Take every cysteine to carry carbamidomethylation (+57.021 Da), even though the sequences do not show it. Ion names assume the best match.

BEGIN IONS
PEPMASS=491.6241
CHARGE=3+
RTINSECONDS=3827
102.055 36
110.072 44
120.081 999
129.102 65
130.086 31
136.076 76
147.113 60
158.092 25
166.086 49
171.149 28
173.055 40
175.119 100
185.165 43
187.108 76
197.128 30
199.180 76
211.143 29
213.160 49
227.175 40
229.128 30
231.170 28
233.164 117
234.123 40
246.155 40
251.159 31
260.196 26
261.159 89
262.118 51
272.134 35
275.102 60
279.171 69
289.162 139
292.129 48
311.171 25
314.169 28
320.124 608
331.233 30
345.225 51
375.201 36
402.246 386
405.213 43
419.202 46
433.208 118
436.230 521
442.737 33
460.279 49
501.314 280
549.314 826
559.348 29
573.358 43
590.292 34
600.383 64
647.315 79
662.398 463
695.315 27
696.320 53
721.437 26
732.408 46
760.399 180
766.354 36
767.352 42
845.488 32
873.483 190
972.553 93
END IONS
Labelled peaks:
  175.119 y1 +R
  246.155 y2 +A
  345.225 y3 +V
  402.246 y4 +G
  501.314 y5 +V
  251.159 y5²⁺
  600.383 y6 +V
  590.292 b5
  647.315 b6 +G
  760.399 b7 +L
  873.483 b8 +L
  972.553 b9 +V
  158.092 y1-NH3
  229.128 y2-NH3
  197.128 a2
  732.408 a7
  845.488 a8
  102.055 immonium E
  110.072 immonium H
ID: [Gln->pyro-Glu]-QLVEHGLLVVGVAR
Conf.: confident, 99%
Lower-ranked matches: n/a
Calculated mass: 1471.8511 Da
Matched intensity: 25%
Backbone bonds with an ion: 9 of 13
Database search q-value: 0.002
Stretches of unproven order: Q1-H5
Probable co-eluting peptide: DGFIIFGGR (2+, m/z 491.26): b2 173.055, y3 289.162, b3 320.124, b4 433.208, y4 436.230, y5 549.314, y6 662.398

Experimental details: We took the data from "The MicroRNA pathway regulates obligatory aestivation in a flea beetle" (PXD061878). The sample derives from Psylliodes chrysocephalus. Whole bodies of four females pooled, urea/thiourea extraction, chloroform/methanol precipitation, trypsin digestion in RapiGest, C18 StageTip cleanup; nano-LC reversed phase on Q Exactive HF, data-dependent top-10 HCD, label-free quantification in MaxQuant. The protein sample was treated with trypsin for digestion. Fragmentation technique: HCD.